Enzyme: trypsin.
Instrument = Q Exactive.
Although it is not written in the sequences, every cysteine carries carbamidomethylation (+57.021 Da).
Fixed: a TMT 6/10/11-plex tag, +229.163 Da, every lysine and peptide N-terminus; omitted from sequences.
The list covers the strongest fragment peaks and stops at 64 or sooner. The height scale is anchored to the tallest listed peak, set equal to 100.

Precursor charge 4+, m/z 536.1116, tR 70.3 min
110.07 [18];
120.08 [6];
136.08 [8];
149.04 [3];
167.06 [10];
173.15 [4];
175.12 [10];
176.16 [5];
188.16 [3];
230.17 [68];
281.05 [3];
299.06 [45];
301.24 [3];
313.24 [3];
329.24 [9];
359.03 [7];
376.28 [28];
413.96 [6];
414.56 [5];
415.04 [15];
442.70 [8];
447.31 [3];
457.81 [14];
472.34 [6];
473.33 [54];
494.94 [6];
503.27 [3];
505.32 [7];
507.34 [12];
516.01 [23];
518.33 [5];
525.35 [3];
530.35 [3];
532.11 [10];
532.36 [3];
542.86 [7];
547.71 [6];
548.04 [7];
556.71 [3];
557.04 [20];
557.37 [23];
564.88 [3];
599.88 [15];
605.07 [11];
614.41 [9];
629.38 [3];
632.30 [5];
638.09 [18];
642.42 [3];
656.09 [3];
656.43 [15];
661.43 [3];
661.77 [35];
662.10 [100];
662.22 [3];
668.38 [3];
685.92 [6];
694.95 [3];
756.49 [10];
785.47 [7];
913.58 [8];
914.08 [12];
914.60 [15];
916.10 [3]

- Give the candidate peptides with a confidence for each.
  VVKEVANLKPK - 0.99

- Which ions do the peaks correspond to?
  230.17 = intact tag, 301.24 = a(1), 329.24 = b(1), 376.28 = y(1), 457.81 = b(4)^2, 472.34 = y(4)^2, 473.33 = y(2), 507.34 = b(5)^2, 542.86 = b(6)^2, 557.04 = b(9)^3, 557.37 = b(9)^3 13C, 564.88 = y(6)^2, 599.88 = b(7)^2, 605.07 = y(10)^3, 614.41 = y(7)^2, 656.43 = b(8)^2

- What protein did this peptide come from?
  Transcription elongation factor SPT5 (Supt5h, O55201), residues 264 to 274 (not unique: other genes encoding it, 1).

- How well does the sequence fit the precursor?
  The error is +2.5 ppm relative to the theoretical m/z of 536.1102.